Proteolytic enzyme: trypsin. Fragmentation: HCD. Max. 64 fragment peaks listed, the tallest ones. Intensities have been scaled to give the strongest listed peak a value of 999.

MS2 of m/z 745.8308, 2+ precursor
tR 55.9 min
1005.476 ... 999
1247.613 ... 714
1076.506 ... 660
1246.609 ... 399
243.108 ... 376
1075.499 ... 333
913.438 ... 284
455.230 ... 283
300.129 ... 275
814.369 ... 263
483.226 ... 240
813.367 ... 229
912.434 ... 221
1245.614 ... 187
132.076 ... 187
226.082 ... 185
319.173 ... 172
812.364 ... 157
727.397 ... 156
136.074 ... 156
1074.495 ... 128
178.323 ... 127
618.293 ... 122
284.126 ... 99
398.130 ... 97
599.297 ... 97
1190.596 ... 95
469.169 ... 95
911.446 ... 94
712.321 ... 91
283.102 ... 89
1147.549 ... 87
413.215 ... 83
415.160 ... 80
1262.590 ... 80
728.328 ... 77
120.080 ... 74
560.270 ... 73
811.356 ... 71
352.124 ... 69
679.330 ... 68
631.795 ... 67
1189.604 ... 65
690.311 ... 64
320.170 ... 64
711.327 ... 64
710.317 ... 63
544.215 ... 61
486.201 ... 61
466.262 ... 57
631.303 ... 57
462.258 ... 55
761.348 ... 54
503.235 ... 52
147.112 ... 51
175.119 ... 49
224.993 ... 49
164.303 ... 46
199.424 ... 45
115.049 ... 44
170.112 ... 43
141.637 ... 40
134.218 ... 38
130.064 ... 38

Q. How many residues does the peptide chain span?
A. Number of residues: 14.

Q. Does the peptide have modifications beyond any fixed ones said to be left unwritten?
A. Yes, list N-ethylmaleimide on C10.

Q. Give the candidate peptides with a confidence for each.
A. NGGDAAPFAC[+125.0477]DVTK
Match confidence: almost certain

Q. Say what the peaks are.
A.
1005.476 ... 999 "y8+"
1247.613 ... 714 "n/a"
1076.506 ... 660 "y9+"
1246.609 ... 399 "n/a"
243.108 ... 376 "n/a"
1075.499 ... 333 "n/a"
913.438 ... 284 "n/a"
455.230 ... 283 "n/a"
300.129 ... 275 "n/a"
814.369 ... 263 "n/a"
483.226 ... 240 "n/a"
813.367 ... 229 "n/a"
912.434 ... 221 "n/a"
1245.614 ... 187 "n/a"
132.076 ... 187 "n/a"
226.082 ... 185 "n/a"
319.173 ... 172 "n/a"
812.364 ... 157 "n/a"
727.397 ... 156 "n/a"
136.074 ... 156 "n/a"
1074.495 ... 128 "n/a"
178.323 ... 127 "n/a"
618.293 ... 122 "n/a"
284.126 ... 99 "n/a"
398.130 ... 97 "b5-NH3+"
599.297 ... 97 "n/a"
1190.596 ... 95 "n/a"
469.169 ... 95 "b6-NH3+"
911.446 ... 94 "n/a"
712.321 ... 91 "n/a"
283.102 ... 89 "n/a"
1147.549 ... 87 "y10+"
413.215 ... 83 "n/a"
415.160 ... 80 "b5+"
1262.590 ... 80 "y11+"
728.328 ... 77 "n/a"
120.080 ... 74 "immonium F"
560.270 ... 73 "n/a"
811.356 ... 71 "n/a"
352.124 ... 69 "n/a"
679.330 ... 68 "n/a"
631.795 ... 67 "y11++"
1189.604 ... 65 "n/a"
690.311 ... 64 "y5+"
320.170 ... 64 "n/a"
711.327 ... 64 "n/a"
710.317 ... 63 "n/a"
544.215 ... 61 "n/a"
486.201 ... 61 "b6+"
466.262 ... 57 "n/a"
631.303 ... 57 "n/a"
462.258 ... 55 "y4+"
761.348 ... 54 "y6+"
503.235 ... 52 "y8++"
147.112 ... 51 "y1+"
175.119 ... 49 "n/a"
224.993 ... 49 "n/a"
164.303 ... 46 "n/a"
199.424 ... 45 "n/a"
115.049 ... 44 "n/a"
170.112 ... 43 "n/a"
141.637 ... 40 "n/a"
134.218 ... 38 "n/a"
130.064 ... 38 "n/a"

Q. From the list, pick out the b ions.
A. b5 and b6.